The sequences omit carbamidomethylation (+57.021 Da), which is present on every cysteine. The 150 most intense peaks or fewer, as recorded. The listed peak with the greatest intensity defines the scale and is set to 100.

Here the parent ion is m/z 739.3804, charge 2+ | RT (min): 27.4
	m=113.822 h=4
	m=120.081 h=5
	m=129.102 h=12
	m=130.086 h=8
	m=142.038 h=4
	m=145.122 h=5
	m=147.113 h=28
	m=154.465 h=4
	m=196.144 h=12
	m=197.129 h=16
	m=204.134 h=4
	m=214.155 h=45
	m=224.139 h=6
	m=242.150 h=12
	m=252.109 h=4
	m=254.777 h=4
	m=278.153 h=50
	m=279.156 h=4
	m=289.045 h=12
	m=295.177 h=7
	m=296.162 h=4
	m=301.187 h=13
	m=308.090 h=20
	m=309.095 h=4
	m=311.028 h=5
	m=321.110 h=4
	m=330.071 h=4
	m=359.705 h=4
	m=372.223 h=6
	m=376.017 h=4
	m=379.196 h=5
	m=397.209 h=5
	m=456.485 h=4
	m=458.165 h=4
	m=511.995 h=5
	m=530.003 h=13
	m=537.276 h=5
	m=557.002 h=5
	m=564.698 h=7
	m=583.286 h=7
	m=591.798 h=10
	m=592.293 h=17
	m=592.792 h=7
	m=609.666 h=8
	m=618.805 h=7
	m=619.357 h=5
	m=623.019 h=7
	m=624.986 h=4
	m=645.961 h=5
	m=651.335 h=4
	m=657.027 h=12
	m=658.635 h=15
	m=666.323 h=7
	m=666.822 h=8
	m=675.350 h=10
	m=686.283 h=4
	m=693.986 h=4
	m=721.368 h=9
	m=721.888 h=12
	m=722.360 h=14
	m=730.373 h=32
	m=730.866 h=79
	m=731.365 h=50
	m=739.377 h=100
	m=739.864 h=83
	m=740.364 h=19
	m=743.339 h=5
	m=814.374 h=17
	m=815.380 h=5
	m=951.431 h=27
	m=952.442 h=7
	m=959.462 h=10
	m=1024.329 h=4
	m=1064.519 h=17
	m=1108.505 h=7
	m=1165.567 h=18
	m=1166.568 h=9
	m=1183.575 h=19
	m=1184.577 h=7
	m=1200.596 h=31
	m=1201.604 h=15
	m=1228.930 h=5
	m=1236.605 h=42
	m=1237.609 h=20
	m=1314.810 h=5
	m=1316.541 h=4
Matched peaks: 147.113 -> y1 | 278.153 -> y2 | 743.339 -> y6 | 814.374 -> y7 | 951.431 -> y8 | 1064.519 -> y9 | 1165.567 -> y10 | 583.286 -> y10^2+ | 1236.605 -> y11 | 618.805 -> y11^2+ | 675.350 -> y12^2+ | 242.150 -> b2 | 1200.596 -> b11 | 666.323 -> b12^2+ | 129.102 -> y1-H2O | 130.086 -> y1-NH3 | 224.139 -> b2-H2O | 295.177 -> b3-H2O | 296.162 -> b3-NH3 | 397.209 -> b4-NH3 | 1183.575 -> b11-NH3 | 591.798 -> b11-H2O^2+ | 592.293 -> b11-NH3^2+ | 214.155 -> a2 | 730.373 -> parent-H2O^2+ | 730.866 -> parent-NH3^2+ | 739.377 -> parent^2+ | 279.156 -> y2 13C | 592.792 -> b11-NH3^2+ 13C | 666.822 -> b12^2+ 13C | 731.365 -> parent-NH3^2+ 13C | 815.380 -> y7 13C | 952.442 -> y8 13C | 1166.568 -> y10 13C | 1184.577 -> b11-NH3 13C | 1201.604 -> b11 13C | 1237.609 -> y11 13C
Proposed peptide: QIATLHAQVTDMK and a sodium ion in place of a proton (+21.982 Da), position not fixed by the fragments, 90%
Protein's organism: Mus musculus | Measured neutral mass: 1476.746 Da

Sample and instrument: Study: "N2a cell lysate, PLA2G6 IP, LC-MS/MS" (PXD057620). The analysed material came from Mus musculus. The study asks how the Parkinson's disease gene PLA2G6 maintains ER-mitochondria contacts. To find its binding partners, PLA2G6 was immunoprecipitated from mouse N2a neuroblastoma cell lysates, with an IgG pull-down as negative control, and the bound proteins were identified by LC-MS/MS. Experimental condition: strain: N2a; material: cell lysate; treatment: IgG control pull-down; medium: DMEM with 10% fetal bovine serum; extract: co-immunoprecipitation, in-gel trypsin digest. Proteins were digested with trypsin. These are HCD spectra acquired on Q Exactive.